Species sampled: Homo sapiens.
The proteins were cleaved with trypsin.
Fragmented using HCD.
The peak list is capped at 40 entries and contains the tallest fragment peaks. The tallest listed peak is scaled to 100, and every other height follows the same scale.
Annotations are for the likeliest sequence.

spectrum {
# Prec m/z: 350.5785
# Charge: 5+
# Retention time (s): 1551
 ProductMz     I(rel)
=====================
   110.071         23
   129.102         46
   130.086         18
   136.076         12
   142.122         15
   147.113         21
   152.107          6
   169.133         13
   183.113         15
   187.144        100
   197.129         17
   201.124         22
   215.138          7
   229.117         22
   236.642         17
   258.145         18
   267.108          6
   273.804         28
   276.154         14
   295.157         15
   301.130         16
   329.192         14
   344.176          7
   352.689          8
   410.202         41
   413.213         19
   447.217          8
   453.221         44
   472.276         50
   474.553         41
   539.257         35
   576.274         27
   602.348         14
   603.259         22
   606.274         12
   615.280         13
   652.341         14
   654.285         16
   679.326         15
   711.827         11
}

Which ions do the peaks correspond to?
[(110.071, "immonium H"), (129.102, "y1-H2O"), (130.086, "y1-NH3"), (136.076, "immonium Y"), (147.113, "y1"), (183.113, "int LS-H2O"), (187.144, "a2"), (197.129, "b2-H2O"), (201.124, "int LS"), (215.138, "b2"), (258.145, "y2-H2O"), (267.108, "int HE"), (273.804, "y6^3+"), (276.154, "y2"), (301.130, "int YH"), (344.176, "y5-NH3^2+"), (352.689, "y5^2+"), (410.202, "y6^2+"), (413.213, "y3"), (474.553, "y11^3+"), (576.274, "y4")]

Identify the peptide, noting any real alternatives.
LTLSM(ox)RPDDKYHEK
Est. probability: 0.99